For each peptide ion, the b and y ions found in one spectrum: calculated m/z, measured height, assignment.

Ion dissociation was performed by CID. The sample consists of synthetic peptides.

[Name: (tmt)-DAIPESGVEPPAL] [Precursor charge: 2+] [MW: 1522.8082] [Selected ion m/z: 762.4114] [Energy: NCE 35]
m/z	RelativeIntensity	Ion
300.192	70	y3
397.245	639	y4
416.234	20	b2
526.287	80	y5
529.318	200	b3
682.377	30	y7
755.414	10	b5
842.446	20	b6
995.504	180	y10
998.536	240	b8
1127.578	999	b9

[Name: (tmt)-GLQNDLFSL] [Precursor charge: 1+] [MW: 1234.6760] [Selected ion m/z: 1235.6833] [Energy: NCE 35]
m/z	RelativeIntensity	Ion
400.276	40	b2
528.334	90	b3
642.377	100	b4
757.404	999	b5
836.415	10	y7
870.488	480	b6
1017.557	719	b7
1104.589	340	b8

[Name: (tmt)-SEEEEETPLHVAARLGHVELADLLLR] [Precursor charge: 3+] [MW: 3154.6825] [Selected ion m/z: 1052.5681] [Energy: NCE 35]
m/z	RelativeIntensity	Ion
446.245	61	b2
514.371	326	y4
575.287	82	b3
629.398	41	y5
674.901	20	y12++
700.435	20	y6
704.330	82	b4
705.833	102	b10++
755.367	41	b11++
788.470	20	y14++
790.886	61	b12++
813.519	82	y7
823.989	82	y15++
826.404	20	b13++
833.373	122	b5
873.523	20	y16++
904.455	82	b14++
942.562	61	y8
960.997	20	b15++
962.415	224	b6
989.508	82	b16++
998.594	143	y18++
1041.630	61	y9
1058.037	20	b17++
1063.463	82	b7
1097.645	347	y20++
1107.571	61	b18++
1160.516	41	b8
1162.166	163	y21++
1172.093	163	b19++
1178.689	61	y10
1226.687	204	y22++
1228.635	41	b20++
1235.711	102	y11
1264.153	41	b21++
1273.600	102	b9
1291.208	82	y23++
1321.667	999	b22++
1348.795	82	y12
1355.730	61	y24++
1378.209	41	b23++
1410.659	61	b10
1420.251	82	y25++
1434.751	122	b24++
1491.293	285	b25++
1509.727	41	b11
1580.764	41	b12

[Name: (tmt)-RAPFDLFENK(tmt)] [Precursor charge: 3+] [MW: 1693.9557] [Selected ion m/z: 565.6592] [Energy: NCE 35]
m/z	RelativeIntensity	Ion
351.218	10	b4++
376.276	40	y1
386.271	10	b1
408.732	999	b5++
440.260	30	y5++
457.308	10	b2
465.274	60	b6++
490.319	130	y2
538.808	80	b7++
554.361	10	b3
571.308	40	y7++
603.329	140	b8++
619.361	110	y3
660.351	60	b9++
766.430	60	y4
816.457	30	b5
879.514	230	y5
929.541	20	b6

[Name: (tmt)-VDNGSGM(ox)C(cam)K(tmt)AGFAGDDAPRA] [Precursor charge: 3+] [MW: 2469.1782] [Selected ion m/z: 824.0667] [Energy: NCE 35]
m/z	RelativeIntensity	Ion
343.209	125	y3
414.246	687	y4
444.266	187	b2
529.273	312	y5
747.876	62	b10++
772.358	125	y8
885.439	62	b13++
971.464	500	b15++
976.448	62	y10
1013.967	187	y18++
1028.977	999	b16++
1047.485	250	y11
1064.496	125	b17++

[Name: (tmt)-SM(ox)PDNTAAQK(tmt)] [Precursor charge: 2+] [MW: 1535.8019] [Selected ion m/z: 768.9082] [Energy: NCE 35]
m/z	RelativeIntensity	Ion
317.202	120	b1
374.232	30	y5++
376.276	140	y1
464.238	220	b2
488.767	40	y7++
504.334	140	y2
537.293	20	y8++
575.371	220	y3
610.811	20	y9++
646.409	180	y4
676.317	579	b4
747.456	300	y5
790.360	20	b5
861.499	999	y6
891.408	50	b6
962.445	90	b7
976.526	50	y7
1033.482	100	b8
1073.579	559	y8
1161.541	80	b9
1220.614	110	y9

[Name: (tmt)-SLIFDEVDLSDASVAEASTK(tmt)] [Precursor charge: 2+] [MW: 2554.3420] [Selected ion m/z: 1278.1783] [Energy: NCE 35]
m/z	RelativeIntensity	Ion
376.276	50	y1
430.286	170	b2
477.323	90	y2
543.370	270	b3
564.355	170	y3
635.393	270	y4
690.439	140	b4
764.435	130	y5
805.466	909	b5
835.472	350	y6
933.463	30	y16++
934.541	559	y7
1006.997	20	y17++
1021.573	240	y8
1033.577	330	b7
1092.610	759	y9
1148.604	999	b8
1207.637	230	y10
1261.688	160	b9
1294.669	320	y11
1348.720	120	b10
1407.753	619	y12
1463.747	500	b11
1522.780	340	y13
1534.784	140	b12
1621.816	230	b13
1720.884	50	b14
1750.891	320	y15
1791.921	70	b15
1865.918	100	y16
1920.964	80	b16
1992.001	50	b17

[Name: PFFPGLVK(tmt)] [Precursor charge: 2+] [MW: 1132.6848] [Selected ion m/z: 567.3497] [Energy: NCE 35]
m/z	RelativeIntensity	Ion
245.128	270	b2
371.755	150	y5++
376.276	150	y1
392.197	370	b3
445.289	450	y6++
475.344	170	y2
489.250	80	b4
518.823	30	y7++
546.271	90	b5
588.428	30	y3
645.450	60	y4
659.355	100	b6
742.502	999	y5
758.424	100	b7
889.571	100	y6

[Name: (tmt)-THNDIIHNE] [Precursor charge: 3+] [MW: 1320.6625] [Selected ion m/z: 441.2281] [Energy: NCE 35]
m/z	RelativeIntensity	Ion
148.060	30	y1
234.642	130	b2++
256.627	10	y4++
262.103	170	y2
291.664	290	b3++
313.169	40	y5++
331.218	40	b1
349.177	999	b4++
370.682	20	y6++
399.162	130	y3
405.719	380	b5++
427.704	90	y7++
462.261	100	b6++
468.277	300	b2
496.233	30	y8++
512.246	300	y4
530.790	310	b7++
582.320	40	b3
587.812	80	b8++
625.330	230	y5
697.347	40	b4
740.357	130	y6
810.431	30	b5
854.400	30	y7
923.515	120	b6

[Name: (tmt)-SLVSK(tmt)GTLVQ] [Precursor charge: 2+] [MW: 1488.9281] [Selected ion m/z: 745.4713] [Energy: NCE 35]
m/z	RelativeIntensity	Ion
317.202	50	b1
430.286	80	b2
487.326	60	b5++
515.837	50	b6++
529.355	90	b3
530.832	20	y8++
566.361	340	b7++
587.374	20	y9++
616.387	50	b4
622.903	689	b8++
672.437	999	b9++
874.556	40	y6
961.588	100	y7
973.645	30	b5
1030.666	20	b6
1060.656	70	y8
1131.714	20	b7
1173.740	40	y9
1244.798	20	b8
1343.866	30	b9

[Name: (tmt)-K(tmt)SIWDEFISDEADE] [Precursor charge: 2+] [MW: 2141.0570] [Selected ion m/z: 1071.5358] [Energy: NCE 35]
m/z	RelativeIntensity	Ion
587.428	50	b1
665.226	20	y6
674.460	30	b2
682.884	390	b7++
739.426	330	b8++
778.310	30	y7
782.942	120	b9++
787.544	60	b3
840.456	859	b10++
904.977	529	b11++
925.379	20	y8
940.496	290	b12++
973.624	70	b4
998.009	999	b13++
1054.421	20	y9
1088.651	280	b5
1217.693	100	b6
1364.761	110	b7
1477.846	150	b8
1564.878	10	b9
1679.905	20	b10